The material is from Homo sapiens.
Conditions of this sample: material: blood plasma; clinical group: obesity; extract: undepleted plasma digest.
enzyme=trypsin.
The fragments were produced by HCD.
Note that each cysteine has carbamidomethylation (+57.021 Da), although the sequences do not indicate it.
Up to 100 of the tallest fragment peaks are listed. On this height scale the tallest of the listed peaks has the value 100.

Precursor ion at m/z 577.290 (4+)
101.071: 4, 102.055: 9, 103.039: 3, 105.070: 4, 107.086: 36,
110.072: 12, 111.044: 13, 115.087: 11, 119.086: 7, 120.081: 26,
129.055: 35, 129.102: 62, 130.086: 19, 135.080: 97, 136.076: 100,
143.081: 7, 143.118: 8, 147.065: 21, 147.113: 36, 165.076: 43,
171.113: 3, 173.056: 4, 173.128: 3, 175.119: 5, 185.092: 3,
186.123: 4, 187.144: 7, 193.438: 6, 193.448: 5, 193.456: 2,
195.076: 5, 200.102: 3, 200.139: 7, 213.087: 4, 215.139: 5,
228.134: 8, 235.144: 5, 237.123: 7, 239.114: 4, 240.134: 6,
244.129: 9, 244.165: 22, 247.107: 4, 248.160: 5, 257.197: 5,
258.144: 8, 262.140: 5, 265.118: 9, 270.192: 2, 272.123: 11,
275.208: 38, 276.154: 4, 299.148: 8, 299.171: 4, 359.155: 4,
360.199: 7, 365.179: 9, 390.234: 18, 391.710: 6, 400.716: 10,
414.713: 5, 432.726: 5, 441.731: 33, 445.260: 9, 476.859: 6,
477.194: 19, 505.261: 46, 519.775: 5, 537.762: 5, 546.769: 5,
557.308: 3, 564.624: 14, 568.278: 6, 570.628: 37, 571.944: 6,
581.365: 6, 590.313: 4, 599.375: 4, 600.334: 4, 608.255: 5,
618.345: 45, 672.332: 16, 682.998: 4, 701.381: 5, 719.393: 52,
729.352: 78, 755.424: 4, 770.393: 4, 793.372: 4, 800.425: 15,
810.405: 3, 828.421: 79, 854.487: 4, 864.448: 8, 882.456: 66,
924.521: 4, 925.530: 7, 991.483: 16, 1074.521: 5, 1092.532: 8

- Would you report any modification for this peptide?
  Yes, it carries deamidation on N16.

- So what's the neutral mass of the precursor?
  2305.131 Da, the result of (m/z minus 1.00728) times 4.

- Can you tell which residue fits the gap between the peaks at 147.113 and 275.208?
  Between the peaks lies a gap of 128.095, matching lysine (K), for which the residue mass is 128.095.

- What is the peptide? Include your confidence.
  NYYRLRTEGDGVYTLN[Deamidated]DKK
Confidence in the match: almost certain, 99%

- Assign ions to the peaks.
  imm. E (102.055) | y1-H2O (129.102) | y1-NH3 (130.086) | imm. Y (136.076) | y1 (147.113) | y4-H2O++ (244.129) | y2-H2O (257.197) | internal-DGV (272.123) | y2 (275.208) | internal-N[Deamidated]DK (359.155) | y6++ (360.199) | y3 (390.234) | y7-H2O++ (432.726) | y7++ (441.731) | y4 (505.261) | y9++ (519.775) | y15+++ (570.628) | y5-H2O (600.334) | y5 (618.345) | y6-H2O (701.381) | y6 (719.393) | y7-H2O (864.448) | y7 (882.456)